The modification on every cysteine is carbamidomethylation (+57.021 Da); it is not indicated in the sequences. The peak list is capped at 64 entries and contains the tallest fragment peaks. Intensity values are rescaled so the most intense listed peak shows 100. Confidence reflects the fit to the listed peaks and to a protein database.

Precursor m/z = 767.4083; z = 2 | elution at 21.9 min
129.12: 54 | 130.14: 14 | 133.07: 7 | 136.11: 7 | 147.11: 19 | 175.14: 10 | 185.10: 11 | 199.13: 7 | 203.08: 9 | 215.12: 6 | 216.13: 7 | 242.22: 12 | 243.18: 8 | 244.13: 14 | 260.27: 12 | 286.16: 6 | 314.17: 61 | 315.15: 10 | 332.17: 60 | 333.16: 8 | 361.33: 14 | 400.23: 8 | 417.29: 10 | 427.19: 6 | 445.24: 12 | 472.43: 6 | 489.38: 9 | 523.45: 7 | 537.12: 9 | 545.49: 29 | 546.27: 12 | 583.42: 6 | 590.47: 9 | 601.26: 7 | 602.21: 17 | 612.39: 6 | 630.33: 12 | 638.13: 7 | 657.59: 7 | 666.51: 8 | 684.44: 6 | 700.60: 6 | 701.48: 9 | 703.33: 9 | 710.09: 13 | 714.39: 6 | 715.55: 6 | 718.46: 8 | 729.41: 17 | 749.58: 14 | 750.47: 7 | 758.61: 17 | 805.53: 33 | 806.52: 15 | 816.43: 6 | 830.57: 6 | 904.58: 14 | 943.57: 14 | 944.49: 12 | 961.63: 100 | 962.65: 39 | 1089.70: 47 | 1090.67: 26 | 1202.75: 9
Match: DSEIKGVSQTQTLK (99%)
Calculated mass: 1532.8046 Da; Mass error: -1.7 ppm; Share of listed intensity explained: 78%; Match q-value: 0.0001; Precursor neutral mass: 1532.802 Da
Fragment annotation:
129.12  y1-H2O
147.11  y1
175.14  a2
185.10  b2-H2O
203.08  b2
242.22  y2-H2O
260.27  y2
314.17  b3-H2O
332.17  b3
361.33  y3
417.29  a4
427.19  b4-H2O
445.24  b4
489.38  y4
523.45  b10^2
545.49  y10^2 or a5
590.47  y5
602.21  y11^2
612.39  b6-H2O
630.33  b6
657.59  y12-H2O^2
666.51  y12^2
700.60  y6-H2O
701.48  y6-NH3 or a7
710.09  y13^2
718.46  y6
729.41  b7
758.61  precursor-H2O^2
805.53  y7
806.52  y7 13C
816.43  b8
904.58  y8
943.57  y9-H2O
961.63  y9
962.65  y9 13C
1089.70  y10
1090.67  y10 13C
1202.75  y11

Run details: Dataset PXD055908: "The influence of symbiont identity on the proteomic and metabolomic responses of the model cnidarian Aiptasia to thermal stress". This sample is of Exaiptasia diaphana origin. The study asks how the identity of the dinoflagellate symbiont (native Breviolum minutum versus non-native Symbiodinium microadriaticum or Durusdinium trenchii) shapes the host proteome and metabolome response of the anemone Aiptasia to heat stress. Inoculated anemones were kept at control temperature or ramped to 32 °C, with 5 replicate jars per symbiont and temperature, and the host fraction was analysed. Sample conditions: material: host tissue fraction (symbionts removed). Digestion of the proteins employed trypsin. How were the spectra acquired? On Orbitrap Fusion Lumos, using HCD. Low-resolution MS/MS; allow 0.5 m/z on fragment masses.